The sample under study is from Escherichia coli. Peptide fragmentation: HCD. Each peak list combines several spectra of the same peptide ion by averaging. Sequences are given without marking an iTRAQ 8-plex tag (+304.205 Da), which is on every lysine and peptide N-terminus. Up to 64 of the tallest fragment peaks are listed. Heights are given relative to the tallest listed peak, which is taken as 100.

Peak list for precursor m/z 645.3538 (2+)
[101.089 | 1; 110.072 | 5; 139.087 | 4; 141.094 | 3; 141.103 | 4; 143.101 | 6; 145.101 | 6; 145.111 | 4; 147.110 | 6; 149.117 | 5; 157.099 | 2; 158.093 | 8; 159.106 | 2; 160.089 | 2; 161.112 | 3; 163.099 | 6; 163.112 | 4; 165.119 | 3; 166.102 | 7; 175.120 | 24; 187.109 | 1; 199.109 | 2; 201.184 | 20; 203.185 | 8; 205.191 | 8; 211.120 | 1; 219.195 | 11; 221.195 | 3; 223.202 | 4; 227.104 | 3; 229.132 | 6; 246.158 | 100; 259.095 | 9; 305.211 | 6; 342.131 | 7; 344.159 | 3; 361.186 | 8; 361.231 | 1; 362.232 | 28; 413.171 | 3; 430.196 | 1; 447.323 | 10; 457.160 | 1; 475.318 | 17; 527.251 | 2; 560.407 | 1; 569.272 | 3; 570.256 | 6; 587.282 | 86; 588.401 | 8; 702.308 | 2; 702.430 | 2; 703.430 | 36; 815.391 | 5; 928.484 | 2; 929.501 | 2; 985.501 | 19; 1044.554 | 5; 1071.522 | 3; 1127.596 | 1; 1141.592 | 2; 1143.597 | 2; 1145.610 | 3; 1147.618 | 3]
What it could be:
1. GILDPEDAR (confidence 99%)
PTMs: only the fixed ones
Monoisotopic mass: 1288.6930 Da
Matched intensity: 68%
Protein match: L-lactate dehydrogenase (lldD, P33232)
Order not shown by the fragments: P5-E6
Fragment matches:
[101.089 | 1 unknown; 110.072 | 5 unknown; 139.087 | 4 unknown; 141.094 | 3 unknown; 141.103 | 4 unknown; 143.101 | 6 unknown; 145.101 | 6 unknown; 145.111 | 4 unknown; 147.110 | 6 unknown; 149.117 | 5 unknown; 157.099 | 2 unknown; 158.093 | 8 y_1-NH3; 159.106 | 2 unknown; 160.089 | 2 unknown; 161.112 | 3 unknown; 163.099 | 6 unknown; 163.112 | 4 unknown; 165.119 | 3 unknown; 166.102 | 7 unknown; 175.120 | 24 y_1; 187.109 | 1 unknown; 199.109 | 2 internal PE-CO; 201.184 | 20 unknown; 203.185 | 8 unknown; 205.191 | 8 unknown; 211.120 | 1 unknown; 219.195 | 11 unknown; 221.195 | 3 unknown; 223.202 | 4 unknown; 227.104 | 3 internal PE; 229.132 | 6 y_2-NH3; 246.158 | 100 y_2; 259.095 | 9 unknown; 305.211 | 6 cleaved tag; 342.131 | 7 internal DPE; 344.159 | 3 y_3-NH3; 361.186 | 8 y_3; 361.231 | 1 unknown; 362.232 | 28 b_1; 413.171 | 3 internal PEDA; 430.196 | 1 unknown; 447.323 | 10 a_2; 457.160 | 1 internal DPED; 475.318 | 17 b_2; 527.251 | 2 unknown; 560.407 | 1 a_3; 569.272 | 3 y_5-H2O; 570.256 | 6 y_5-NH3; 587.282 | 86 y_5; 588.401 | 8 b_3; 702.308 | 2 y_6; 702.430 | 2 unknown; 703.430 | 36 b_4; 815.391 | 5 y_7; 928.484 | 2 y_8; 929.501 | 2 y_8 M+1; 985.501 | 19 unknown; 1044.554 | 5 b_7; 1071.522 | 3 unknown; 1127.596 | 1 unknown; 1141.592 | 2 unknown; 1143.597 | 2 unknown; 1145.610 | 3 unknown; 1147.618 | 3 unknown]